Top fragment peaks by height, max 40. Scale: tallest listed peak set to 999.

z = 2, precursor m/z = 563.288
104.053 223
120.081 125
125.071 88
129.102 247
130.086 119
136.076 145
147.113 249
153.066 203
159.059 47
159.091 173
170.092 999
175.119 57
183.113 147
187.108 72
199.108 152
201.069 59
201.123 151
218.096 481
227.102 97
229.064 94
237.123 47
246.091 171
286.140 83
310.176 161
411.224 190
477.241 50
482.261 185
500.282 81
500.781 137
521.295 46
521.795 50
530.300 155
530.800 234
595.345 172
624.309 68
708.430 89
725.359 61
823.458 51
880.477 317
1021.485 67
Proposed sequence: NMGN(+0.98)ILATYK
Match confidence: strong, 90%
PTMs: deamidation on N4 | Molecular formula: C49H80N12O16S | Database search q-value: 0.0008 | Observed mass: 1124.561 Da
Marked peaks: y1 +K = 147.113, y2 +Y = 310.176, y3 +T = 411.224, y4 +A = 482.261, y5 +L = 595.345, y6 +I = 708.430, y7 +N(+0.98) = 823.458, y8 +G = 880.477, b2 +NM = 246.091, y1-18 = 129.102, y1-17 = 130.086, b2-17 = 229.064, a2 = 218.096, GN(+0.98)I internal = 286.140, imm M = 104.053, imm Y = 136.076

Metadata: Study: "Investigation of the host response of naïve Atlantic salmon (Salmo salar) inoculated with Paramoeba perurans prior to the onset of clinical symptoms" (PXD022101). Origin (species): Salmo salar. Sample conditions: material: blood serum. Enzyme: trypsin. The peptide ions were fragmented by HCD; the mass spectrometer was Q Exactive.